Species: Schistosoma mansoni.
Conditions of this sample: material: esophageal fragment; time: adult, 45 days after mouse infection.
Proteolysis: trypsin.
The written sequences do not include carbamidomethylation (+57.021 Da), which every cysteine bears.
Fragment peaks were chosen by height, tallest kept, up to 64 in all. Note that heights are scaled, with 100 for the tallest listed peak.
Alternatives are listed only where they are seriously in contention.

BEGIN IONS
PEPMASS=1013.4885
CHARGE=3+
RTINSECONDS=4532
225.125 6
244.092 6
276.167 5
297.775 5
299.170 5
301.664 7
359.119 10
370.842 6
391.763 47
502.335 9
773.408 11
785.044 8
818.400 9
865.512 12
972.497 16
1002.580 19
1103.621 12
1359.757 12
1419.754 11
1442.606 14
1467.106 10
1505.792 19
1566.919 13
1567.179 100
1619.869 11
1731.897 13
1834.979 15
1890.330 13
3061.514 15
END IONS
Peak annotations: {"y2 +TR": 276.167, "y4 +LL": 502.335, "y7 +SYL": 865.512, "y8 +H": 1002.580, "y9 +T": 1103.621, "y13": 1505.792, "y16 +SEL": 1834.979, "internal NED": 359.119}
Best hit: AVVNEDNFDAESELSSDLTHSYLLLTR
Chance of being right: 90%
Calculated monoisotopic mass: 3037.4516 Da
Precursor mass error: -2.6 ppm
Protein match: Putative cleavage and polyadenylation specificity factor cpsf (G4VC18)
Organism: Schistosoma mansoni
Observed mass: 3037.444 Da